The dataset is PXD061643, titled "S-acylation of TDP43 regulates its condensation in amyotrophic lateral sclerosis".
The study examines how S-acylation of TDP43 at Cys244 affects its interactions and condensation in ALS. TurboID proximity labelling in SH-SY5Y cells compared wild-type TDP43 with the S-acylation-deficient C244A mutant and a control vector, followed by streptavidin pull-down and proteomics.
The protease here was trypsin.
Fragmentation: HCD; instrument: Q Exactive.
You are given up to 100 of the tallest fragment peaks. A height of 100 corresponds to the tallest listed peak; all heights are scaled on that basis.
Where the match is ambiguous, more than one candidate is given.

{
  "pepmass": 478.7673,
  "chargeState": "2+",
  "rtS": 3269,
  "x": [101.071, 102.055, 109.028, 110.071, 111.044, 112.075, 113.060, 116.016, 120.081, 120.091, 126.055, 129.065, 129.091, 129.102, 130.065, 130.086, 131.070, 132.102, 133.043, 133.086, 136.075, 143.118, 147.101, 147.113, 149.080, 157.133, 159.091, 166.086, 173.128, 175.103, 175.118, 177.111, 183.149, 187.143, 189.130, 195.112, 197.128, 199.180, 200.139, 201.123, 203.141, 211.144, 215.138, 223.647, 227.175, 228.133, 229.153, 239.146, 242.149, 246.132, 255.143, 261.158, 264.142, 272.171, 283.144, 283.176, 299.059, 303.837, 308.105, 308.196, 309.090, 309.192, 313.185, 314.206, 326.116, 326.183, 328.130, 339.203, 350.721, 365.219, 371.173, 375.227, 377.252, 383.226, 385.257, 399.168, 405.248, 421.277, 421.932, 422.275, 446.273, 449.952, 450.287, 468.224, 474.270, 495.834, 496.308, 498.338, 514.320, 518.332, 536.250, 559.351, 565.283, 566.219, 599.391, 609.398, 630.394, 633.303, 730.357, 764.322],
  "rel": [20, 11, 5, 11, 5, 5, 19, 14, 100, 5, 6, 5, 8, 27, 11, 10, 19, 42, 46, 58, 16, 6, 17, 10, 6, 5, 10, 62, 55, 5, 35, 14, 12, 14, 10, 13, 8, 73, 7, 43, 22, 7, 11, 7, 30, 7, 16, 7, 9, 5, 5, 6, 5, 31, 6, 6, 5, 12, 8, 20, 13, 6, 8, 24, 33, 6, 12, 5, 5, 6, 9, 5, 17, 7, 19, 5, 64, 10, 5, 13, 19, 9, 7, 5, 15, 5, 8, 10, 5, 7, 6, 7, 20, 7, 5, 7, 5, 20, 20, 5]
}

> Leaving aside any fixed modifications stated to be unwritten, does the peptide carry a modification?
Yes, this peptide has carbamidomethylation on C7.

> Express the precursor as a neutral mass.
955.520 Da, calculated as (m/z − 1.00728) × 2.

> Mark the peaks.
166.09: y1 +F
326.12: y2 +C(+57.02)
536.25: y4 +PI
633.30: y5 +P
730.36: y6 +P
227.18: b2 +LL
421.28: b4 +PP
518.33: b5 +P
308.11: y2-H2O
199.18: a2
308.20: int. LPP
371.17: int. PIC(+57.02)
405.25: int. LPPP
468.22: int. PPIC(+57.02)
120.08: immonium F
133.04: immonium C(cam)

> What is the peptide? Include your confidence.
1. LLPPPIC(+57.02)F (confidence 99%)

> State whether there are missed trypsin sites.
Zero.